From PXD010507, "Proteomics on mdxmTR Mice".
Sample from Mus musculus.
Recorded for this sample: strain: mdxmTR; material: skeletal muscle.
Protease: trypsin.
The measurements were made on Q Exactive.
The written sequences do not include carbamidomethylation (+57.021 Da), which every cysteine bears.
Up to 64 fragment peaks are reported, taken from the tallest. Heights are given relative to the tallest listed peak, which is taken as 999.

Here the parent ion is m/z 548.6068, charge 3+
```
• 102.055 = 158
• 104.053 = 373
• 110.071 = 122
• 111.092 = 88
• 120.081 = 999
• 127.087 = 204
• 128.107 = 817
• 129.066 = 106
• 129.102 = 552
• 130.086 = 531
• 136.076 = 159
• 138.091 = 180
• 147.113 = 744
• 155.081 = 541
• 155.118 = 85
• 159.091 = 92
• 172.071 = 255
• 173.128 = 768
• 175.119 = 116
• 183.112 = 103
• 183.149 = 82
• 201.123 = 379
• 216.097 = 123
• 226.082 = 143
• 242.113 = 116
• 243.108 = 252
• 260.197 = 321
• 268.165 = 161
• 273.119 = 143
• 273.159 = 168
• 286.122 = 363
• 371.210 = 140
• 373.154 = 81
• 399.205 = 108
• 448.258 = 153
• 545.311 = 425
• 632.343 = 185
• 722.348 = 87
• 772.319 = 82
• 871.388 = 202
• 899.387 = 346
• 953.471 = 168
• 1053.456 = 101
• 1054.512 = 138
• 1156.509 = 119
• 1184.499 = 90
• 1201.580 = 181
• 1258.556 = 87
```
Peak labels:
y1	147.113
y2	260.197
y4	448.258
y5	545.311
y5++	273.159
y6	632.343
y9	953.471
y10	1054.512
y11	1201.580
y14++	722.348
b2	201.123
b9	899.387
y1-H2O	129.102
y1-NH3	130.086
b2-H2O	183.112
a2	173.128
a9	871.388
internal PG-CO	127.087
internal GA	129.066
internal PG	155.081
internal NG	172.071
internal TN	216.097
internal SPG	242.113
internal NGA	243.108
internal TNG	273.119
internal PGM	286.122
internal SPGM	373.154
internal PGMI	399.205
immonium M	104.053
immonium F	120.081
Peptide: VTNGAFTGEISPGMIK plus a sodium ion in place of a proton (+21.982 Da), site not determined
Estimated confidence: 90%
Source protein: Triosephosphate isomerase (Tpi1, P17751)
Position in protein: 70-85
Observed mass: 1642.799 Da